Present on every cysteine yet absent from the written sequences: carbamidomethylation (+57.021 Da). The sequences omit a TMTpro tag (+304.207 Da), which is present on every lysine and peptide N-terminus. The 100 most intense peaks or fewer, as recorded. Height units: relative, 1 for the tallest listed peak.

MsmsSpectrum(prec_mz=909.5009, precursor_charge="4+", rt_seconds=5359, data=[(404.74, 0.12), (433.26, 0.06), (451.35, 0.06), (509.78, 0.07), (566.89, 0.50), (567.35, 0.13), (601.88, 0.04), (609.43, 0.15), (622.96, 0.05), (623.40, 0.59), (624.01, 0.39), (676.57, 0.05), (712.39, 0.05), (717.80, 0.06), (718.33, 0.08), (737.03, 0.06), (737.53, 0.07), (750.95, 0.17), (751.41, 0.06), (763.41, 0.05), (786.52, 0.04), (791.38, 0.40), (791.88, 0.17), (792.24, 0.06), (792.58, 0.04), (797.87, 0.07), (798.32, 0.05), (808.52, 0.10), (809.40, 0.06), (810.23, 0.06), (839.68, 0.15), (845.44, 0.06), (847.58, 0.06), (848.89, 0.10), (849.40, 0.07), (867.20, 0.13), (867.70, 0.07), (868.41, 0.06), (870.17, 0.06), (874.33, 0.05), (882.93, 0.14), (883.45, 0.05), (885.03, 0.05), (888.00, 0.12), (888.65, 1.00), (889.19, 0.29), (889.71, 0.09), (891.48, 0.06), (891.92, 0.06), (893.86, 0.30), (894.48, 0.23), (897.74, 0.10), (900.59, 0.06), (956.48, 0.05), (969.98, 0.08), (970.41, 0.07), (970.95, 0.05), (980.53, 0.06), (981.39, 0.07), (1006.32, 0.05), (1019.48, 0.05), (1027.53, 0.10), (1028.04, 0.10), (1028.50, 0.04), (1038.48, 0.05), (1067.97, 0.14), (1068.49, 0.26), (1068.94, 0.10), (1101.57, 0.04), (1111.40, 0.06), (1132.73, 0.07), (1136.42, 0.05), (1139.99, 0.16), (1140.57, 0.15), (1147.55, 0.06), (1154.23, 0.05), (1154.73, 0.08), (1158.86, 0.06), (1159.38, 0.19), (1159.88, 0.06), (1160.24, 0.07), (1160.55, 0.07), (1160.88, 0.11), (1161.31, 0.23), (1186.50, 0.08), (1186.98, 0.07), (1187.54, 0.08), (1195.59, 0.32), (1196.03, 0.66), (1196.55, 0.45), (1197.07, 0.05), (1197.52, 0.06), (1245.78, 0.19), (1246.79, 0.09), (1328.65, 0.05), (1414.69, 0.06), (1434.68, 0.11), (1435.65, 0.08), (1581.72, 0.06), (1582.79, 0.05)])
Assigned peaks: 888.65 -> b3-NH3 | 1196.03 -> y18++ | 623.40 -> b6++ | 566.89 -> b5++ | 791.38 -> y10++ or b2-NH3 | 1068.49 -> y15++ | 1245.78 -> b6 | 750.95 -> b9++ | 609.43 -> y12+++ | 1140.57 -> b16-H2O++ | 404.74 -> b2++ | 1434.68 -> y9 | 808.52 -> b2 | 1027.53 -> b14++ | 848.89 -> y11++ or b11++ | 1246.79 -> b6 13C | 1435.65 -> y9 13C | 737.53 -> b1 | 1132.73 -> b5 | 809.40 -> b2 13C | 1581.72 -> y10 | 847.58 -> y4-H2O | 980.53 -> y5 | 1582.79 -> y10 13C
Assignment: KAPLNIPGTPVLEDFPQNDDEKER
Probability: 99%
Mods: only the fixed ones; Molecular formula: C143[13C]21H263N35[15N]6O50; Monoisotopic mass: 3633.9824 Da; Precursor mass error: -2.2 ppm; Matched intensity: 42%; Organism: Homo sapiens; Order not shown by the fragments: P3-N5, P7-T9, P10-L12, E13-D14, P16-D19, D20-R24

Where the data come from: organism=Homo sapiens. The sample: strain: Ramos; material: cells; extract: streptavidin enrichment of probe-labelled proteins (protein-directed ABPP); method: TMT multiplex, MS3, Orbitrap; multiplexed conditions: DMSO or competitors FWG-1A, FWG-1B, FWG-2A, FWG-2B (50 µM, 3 h) followed by alkyne probes FWG-3A, FWG-3B, FWG-4A, FWG-4B (10 µM, 1 h); fraction: 08. The protease used was trypsin. Precursors were fragmented using CID. Expect fragment mass errors of up to 0.5 m/z.